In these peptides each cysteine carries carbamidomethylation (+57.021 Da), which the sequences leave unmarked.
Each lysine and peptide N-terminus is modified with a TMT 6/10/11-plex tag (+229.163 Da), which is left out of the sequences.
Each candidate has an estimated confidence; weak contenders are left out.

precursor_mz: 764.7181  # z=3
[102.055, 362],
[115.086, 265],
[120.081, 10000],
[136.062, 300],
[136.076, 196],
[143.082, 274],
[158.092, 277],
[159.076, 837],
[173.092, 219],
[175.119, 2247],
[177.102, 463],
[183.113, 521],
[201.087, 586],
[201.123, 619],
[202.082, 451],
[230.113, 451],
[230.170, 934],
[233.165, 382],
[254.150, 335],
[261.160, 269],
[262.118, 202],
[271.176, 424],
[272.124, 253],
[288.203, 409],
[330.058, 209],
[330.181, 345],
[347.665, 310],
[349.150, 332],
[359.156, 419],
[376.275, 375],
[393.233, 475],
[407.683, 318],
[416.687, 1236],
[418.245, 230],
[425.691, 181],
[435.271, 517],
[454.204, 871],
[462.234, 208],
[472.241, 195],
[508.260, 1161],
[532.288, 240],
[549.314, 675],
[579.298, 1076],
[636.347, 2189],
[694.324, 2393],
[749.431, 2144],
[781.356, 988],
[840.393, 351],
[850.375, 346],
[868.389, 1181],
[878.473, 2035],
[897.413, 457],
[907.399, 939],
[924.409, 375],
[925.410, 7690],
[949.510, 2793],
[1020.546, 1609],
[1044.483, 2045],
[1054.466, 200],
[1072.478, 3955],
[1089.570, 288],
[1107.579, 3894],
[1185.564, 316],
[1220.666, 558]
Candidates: {"YDADSSGFISAAELSNFLR": "99%"}
Modifications: only the fixed ones
Elemental formula: C99[13C]4H155N24[15N]O34
Mass error: +2.3 ppm
Share of listed intensity explained: 92%
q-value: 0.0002
Neutral mass: 2291.132 Da
Order not fixed by the main ion series: none
Marked peaks:
m/z 102.055: immonium E
m/z 115.086: int(AA-CO)
m/z 120.081: immonium F
m/z 136.076: immonium Y
m/z 143.082: int(AA)
m/z 158.092: y1-NH3
m/z 159.076: int(SA)
m/z 173.092: int(AE-CO)
m/z 175.119: y1
m/z 183.113: int(IS-H2O)
m/z 201.087: int(AE)
m/z 201.123: int(IS)
m/z 202.082: int(SN)
m/z 230.113: int(SAA)
m/z 230.170: tag ion
m/z 233.165: int(FI-CO)
m/z 261.160: int(FI)
m/z 262.118: int(NF)
m/z 271.176: y2-NH3
m/z 272.124: int(AAE)
m/z 288.203: y2
m/z 349.150: int(SNF)
m/z 359.156: int(SAAE)
m/z 393.233: b1
m/z 418.245: y3-NH3
m/z 435.271: y3
m/z 462.234: int(LSNF)
m/z 508.260: b2
m/z 532.288: y4-NH3
m/z 549.314: y4
m/z 579.298: b3
m/z 636.347: y5
m/z 694.324: b4
m/z 749.431: y6
m/z 781.356: b5
m/z 840.393: a6
m/z 850.375: b6-H2O
m/z 868.389: b6
m/z 878.473: y7
m/z 897.413: a7
m/z 907.399: b7-H2O
m/z 925.410: b7
m/z 949.510: y8
m/z 1020.546: y9
m/z 1044.483: a8
m/z 1054.466: b8-H2O
m/z 1072.478: b8
m/z 1089.570: y10-H2O
m/z 1107.579: y10
m/z 1185.564: b9
m/z 1220.666: y11

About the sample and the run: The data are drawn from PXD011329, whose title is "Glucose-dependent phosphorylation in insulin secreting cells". The sample was sourced from Rattus norvegicus. Experimental condition: strain: INS-1E; material: cell lysate; medium: Krebs-Ringer bicarbonate HEPES buffer; extract: TiO2 phosphopeptide-enriched; multiplexed conditions: high glucose 16.7 mM and low glucose 2.5 mM at 5, 30 and 60 min. For digestion, trypsin was used. The instrument was LTQ Orbitrap Elite.